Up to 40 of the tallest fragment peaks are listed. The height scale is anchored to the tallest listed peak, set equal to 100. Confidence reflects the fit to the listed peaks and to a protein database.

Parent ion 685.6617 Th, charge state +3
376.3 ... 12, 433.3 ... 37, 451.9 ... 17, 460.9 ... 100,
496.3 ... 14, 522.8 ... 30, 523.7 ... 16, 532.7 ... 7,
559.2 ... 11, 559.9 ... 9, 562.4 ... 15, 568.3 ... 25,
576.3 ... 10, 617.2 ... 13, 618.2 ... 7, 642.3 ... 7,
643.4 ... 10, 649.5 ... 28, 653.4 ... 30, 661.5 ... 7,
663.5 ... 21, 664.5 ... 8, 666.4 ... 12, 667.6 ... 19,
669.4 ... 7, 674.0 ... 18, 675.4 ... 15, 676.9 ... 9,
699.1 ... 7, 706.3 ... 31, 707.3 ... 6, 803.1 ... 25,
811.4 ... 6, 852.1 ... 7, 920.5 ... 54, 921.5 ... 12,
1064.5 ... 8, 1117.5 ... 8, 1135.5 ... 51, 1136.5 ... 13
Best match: (+229.16)-M(+15.99)NGGTPTC(+57.02)APC(+57.02)TEGK(+229.16), probability 0.99
Elemental formula: C77[13C]8H141N21[15N]2O29S3
Precursor error: -0.2 ppm
Intensity explained: 69%
Bond coverage: 9 of 14
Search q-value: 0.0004
Protein: Tumor necrosis factor receptor superfamily member 6 (Fas, P25446)
Position in protein: 71-85
Species: Mus musculus
Neutral mass: 2053.963 Da
Order not shown by the fragments: M1-T5, P6-T7
Ions assigned: 376.3 [y1], 433.3 [y2], 460.9 [y6^2+], 496.3 [y7^2+], 532.7 [b8^2+], 559.2 [b9-18^2+], 562.4 [y3], 568.3 [b9^2+], 576.3 [y8^2+], 617.2 [b10^2+], 663.5 [y4], 664.5 [y4 13C], 666.4 [y10-18^2+], 675.4 [y10^2+], 706.3 [b5], 707.3 [b5 13C], 803.1 [b13-18^2+], 920.5 [y6], 921.5 [y6 13C], 1064.5 [b8], 1117.5 [b9-18], 1135.5 [b9], 1136.5 [b9 13C]

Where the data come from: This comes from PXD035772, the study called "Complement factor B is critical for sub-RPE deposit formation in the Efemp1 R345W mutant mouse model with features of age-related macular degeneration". Sample from Mus musculus. The protease used was trypsin. MS2 spectra: CID, acquired on Orbitrap Fusion Lumos. Expect fragment mass errors of up to 0.5 m/z.